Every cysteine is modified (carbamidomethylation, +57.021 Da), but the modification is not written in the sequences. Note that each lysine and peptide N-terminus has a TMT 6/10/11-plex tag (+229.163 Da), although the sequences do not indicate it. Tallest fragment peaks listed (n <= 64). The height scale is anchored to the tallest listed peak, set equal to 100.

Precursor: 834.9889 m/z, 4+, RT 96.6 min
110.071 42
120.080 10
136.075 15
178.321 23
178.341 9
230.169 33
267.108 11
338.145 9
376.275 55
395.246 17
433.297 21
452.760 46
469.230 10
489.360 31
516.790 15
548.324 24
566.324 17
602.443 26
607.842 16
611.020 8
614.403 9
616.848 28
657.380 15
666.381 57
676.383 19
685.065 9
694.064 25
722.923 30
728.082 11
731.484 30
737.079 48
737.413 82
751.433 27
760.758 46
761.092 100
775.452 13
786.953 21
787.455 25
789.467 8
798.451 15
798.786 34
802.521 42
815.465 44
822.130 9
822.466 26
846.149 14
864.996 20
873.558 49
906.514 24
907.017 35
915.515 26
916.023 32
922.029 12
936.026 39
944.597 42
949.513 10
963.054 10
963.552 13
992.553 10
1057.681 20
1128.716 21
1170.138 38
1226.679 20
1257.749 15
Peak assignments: 110.07 [H immonium]; 230.17 [tag ion]; 267.11 [int. HE]; 338.15 [int. HEA]; 376.28 [y1]; 395.25 [b3²⁺]; 452.76 [b4²⁺]; 489.36 [y2]; 516.79 [b5²⁺]; 566.32 [b6²⁺]; 602.44 [y3]; 607.84 [b7-H2O²⁺]; 616.85 [b7²⁺]; 657.38 [b8-H2O²⁺]; 666.38 [b8²⁺]; 694.06 [b16³⁺]; 722.92 [b9²⁺]; 731.48 [y4]; 737.08 [b17³⁺]; 737.41 [b17³⁺+i]; 751.43 [b10²⁺]; 760.76 [b18³⁺]; 761.09 [b18³⁺+i]; 786.95 [b11²⁺]; 787.46 [b11²⁺+i]; 798.45 [b19³⁺]; 798.79 [b19³⁺+i]; 802.52 [y5]; 815.47 [b12²⁺]; 822.13 [b20³⁺]; 822.47 [b20³⁺+i]; 865.00 [b13²⁺]; 873.56 [y6]; 906.51 [b14-H2O²⁺]; 907.02 [b14-H2O²⁺+i]; 915.52 [b14²⁺]; 916.02 [b14²⁺+i]; 944.60 [y7]; 963.05 [b15-H2O²⁺]; 963.55 [b15-NH3²⁺]; 1057.68 [y8]; 1128.72 [y9]; 1257.75 [y10]
Likeliest peptide: SKDDQVTVIGAGVTLHEALAAAELLK (near certain, 99%)
Mods: only the fixed ones; Precursor mass error: -0.2 ppm; Explained intensity: 80%; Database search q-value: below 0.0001; Protein match: Transketolase (TKT, P29401); Residues: 498-523; Neutral mass: 3335.926 Da; Order not fixed by the main ion series: S1-D3, L15-H16

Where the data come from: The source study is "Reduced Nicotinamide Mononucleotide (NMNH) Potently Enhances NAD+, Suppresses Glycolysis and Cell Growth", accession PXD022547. Species: Homo sapiens. Sample details: material: cultured cells. The digestion used trypsin. Acquired on Orbitrap Fusion Lumos with HCD.